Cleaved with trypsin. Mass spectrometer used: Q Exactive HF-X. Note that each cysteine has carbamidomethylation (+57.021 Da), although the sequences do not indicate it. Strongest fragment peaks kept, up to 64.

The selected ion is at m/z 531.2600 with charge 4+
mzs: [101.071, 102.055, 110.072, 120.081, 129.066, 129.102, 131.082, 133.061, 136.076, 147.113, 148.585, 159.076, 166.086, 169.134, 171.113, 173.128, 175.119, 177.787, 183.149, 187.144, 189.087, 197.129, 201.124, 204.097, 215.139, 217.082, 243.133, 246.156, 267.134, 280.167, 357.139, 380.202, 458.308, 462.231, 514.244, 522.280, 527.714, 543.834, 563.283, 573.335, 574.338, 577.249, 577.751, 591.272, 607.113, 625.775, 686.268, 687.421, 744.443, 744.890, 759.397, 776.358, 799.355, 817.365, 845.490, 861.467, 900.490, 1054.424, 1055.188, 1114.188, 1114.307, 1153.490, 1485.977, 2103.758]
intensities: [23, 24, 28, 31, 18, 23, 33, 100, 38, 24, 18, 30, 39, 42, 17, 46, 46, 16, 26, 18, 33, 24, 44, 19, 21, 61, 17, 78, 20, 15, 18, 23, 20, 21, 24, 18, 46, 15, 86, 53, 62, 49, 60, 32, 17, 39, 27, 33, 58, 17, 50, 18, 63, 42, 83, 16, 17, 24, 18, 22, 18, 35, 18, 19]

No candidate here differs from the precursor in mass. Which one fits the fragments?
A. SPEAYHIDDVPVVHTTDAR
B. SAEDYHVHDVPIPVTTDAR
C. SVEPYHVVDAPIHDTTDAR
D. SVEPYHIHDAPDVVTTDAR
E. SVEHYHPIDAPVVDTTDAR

Option B. Ion matches (b and y): 4 for A, 12 for B, 4 for C, 4 for D and 4 for E.

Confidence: high, 99%
Fragment assignments: y1 = 175.119, y2 = 246.156, y4 = 462.231, y5 = 563.283, y7 = 759.397, y7²⁺ = 380.202, b2 = 159.076, b9 = 1054.424, b9²⁺ = 527.714, b10 = 1153.490, b10²⁺ = 577.249, b11²⁺ = 625.775, a2 = 131.082, E immonium = 102.055, H immonium = 110.072, Y immonium = 136.076, b10²⁺ 13C = 577.751